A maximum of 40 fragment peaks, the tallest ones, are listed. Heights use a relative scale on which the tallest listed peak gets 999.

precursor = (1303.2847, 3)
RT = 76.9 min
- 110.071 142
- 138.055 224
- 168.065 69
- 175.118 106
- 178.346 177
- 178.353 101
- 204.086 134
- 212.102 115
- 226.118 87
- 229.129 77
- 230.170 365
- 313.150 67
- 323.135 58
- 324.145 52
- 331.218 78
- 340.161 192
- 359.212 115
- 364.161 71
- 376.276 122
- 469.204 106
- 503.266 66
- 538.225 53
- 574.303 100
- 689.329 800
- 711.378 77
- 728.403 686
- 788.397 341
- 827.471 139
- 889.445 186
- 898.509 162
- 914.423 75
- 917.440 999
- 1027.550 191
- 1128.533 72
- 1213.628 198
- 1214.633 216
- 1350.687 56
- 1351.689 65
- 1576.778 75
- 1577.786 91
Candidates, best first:
* [TMT6plex]-EGSADVEPNQESLVAEAC[Carbamidomethyl]DTPEHWEAVPQSLAGR [fairly high]
Modified residues: a TMT 6/10/11-plex tag on the N-terminus and carbamidomethylation on C18
Elemental formula: C162[13C]4H256N45[15N]O61S
Precursor mass error: +3.9 ppm
Observed mass: 3906.832 Da
Residues whose order the peaks leave open: G2-S3, P8-N9, Q10-T20, P21-E22, P28-G33
What each peak is: 175.118 y1 | 728.403 y7 | 827.471 y8 | 898.509 y9 | 1027.550 y10 | 1213.628 y11 | 1350.687 y12 | 1576.778 y14 | 359.212 b1 | 503.266 b3 | 574.303 b4 | 689.329 b5 | 788.397 b6 | 917.440 b7 | 1128.533 b9 | 711.378 y7-NH3 | 331.218 a1 | 889.445 a7 | 212.102 internal PN | 226.118 internal PQ | 313.150 internal PQS | 324.145 internal HW | 340.161 internal PNQ | 364.161 internal PEH | 469.204 internal EPNQ | 110.071 imm(H) | 230.170 whole tag | 1214.633 y11+i | 1351.689 y12+i | 1577.786 y14+i

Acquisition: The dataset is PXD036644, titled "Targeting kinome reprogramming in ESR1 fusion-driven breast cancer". Species in the dataset: Homo sapiens and Mus musculus. Recorded for this sample: material: patient-derived xenograft tumor; clinical group: ER-positive breast cancer; fraction: 05. Protein digestion was performed with trypsin. How were the spectra acquired? On LTQ Orbitrap, using HCD.